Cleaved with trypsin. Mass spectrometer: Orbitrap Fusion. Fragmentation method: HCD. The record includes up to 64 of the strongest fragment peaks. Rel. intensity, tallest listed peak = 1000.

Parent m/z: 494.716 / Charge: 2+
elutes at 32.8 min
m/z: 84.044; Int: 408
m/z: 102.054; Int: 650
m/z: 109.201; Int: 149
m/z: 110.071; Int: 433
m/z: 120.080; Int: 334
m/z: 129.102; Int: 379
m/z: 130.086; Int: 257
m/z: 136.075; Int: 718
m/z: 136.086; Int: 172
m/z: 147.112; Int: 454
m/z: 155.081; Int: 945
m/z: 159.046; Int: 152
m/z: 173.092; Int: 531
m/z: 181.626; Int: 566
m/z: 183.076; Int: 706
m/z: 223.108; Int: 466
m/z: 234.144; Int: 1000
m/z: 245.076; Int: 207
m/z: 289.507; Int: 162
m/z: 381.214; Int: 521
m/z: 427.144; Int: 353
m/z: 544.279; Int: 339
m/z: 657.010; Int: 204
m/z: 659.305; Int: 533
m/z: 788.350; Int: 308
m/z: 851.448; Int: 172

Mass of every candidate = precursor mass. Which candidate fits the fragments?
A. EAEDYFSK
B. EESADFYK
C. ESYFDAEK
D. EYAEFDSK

Select A (EAEDYFSK). Ion matches (b and y): 6 for A, 1 for B, 1 for C and 2 for D.

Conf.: secure
Explained peaks: E-H2O immonium (84.044) | a1 (102.054) | F immonium (120.080) | y1-H2O (129.102) | y1-NH3 (130.086) | Y immonium (136.075) | y1 (147.112) | a2 (173.092) | b2-H2O (183.076) | y2 (234.144) | int ED (245.076) | y3 (381.214) | b4-H2O (427.144) | y4 (544.279) | y5 (659.305) | y6 (788.350)